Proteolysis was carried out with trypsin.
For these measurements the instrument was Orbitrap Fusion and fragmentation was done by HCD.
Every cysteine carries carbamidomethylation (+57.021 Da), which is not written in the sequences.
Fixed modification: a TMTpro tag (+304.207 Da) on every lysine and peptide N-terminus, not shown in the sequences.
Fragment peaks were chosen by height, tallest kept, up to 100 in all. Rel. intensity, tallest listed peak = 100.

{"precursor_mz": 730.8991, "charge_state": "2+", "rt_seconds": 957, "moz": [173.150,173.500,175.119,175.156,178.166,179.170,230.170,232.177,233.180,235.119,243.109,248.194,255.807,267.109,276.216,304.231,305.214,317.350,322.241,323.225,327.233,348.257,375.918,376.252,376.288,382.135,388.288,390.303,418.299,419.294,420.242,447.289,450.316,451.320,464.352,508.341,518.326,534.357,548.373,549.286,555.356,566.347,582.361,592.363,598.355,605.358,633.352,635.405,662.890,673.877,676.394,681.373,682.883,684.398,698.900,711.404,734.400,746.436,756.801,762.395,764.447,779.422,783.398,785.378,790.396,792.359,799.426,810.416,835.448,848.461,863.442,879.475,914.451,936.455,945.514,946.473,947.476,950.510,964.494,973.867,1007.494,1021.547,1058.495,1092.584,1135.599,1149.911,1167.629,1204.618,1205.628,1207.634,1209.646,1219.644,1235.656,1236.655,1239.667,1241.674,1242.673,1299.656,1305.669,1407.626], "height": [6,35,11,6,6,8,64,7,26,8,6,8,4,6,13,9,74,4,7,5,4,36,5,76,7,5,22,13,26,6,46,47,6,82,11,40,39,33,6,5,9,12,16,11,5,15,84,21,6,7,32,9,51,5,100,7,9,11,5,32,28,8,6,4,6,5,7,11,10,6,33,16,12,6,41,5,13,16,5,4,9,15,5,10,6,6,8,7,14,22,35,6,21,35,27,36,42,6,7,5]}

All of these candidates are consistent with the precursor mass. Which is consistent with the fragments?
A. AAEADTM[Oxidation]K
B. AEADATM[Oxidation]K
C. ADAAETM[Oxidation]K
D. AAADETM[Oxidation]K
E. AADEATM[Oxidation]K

Best fit: D
Matches (b and y ions) = 6 for A, 5 for B, 6 for C, 8 for D and 6 for E.

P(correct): 99%
Labelled peaks:
whole tag: 305.214
a1: 348.257
b1: 376.252
a2: 419.294
b2: 447.289
y1: 451.320
b3: 518.326
y2-CH4SO: 534.357
y2: 598.355
a4: 605.358
b4: 633.352
y3-CH4SO: 635.405
precursor-CH4SO 2+: 698.900
a5: 734.400
b5: 762.395
y4-CH4SO: 764.447
a6: 835.448
b6: 863.442
y5-CH4SO: 879.475
b7-CH4SO: 946.473
y6-CH4SO: 950.510
y7-CH4SO: 1021.547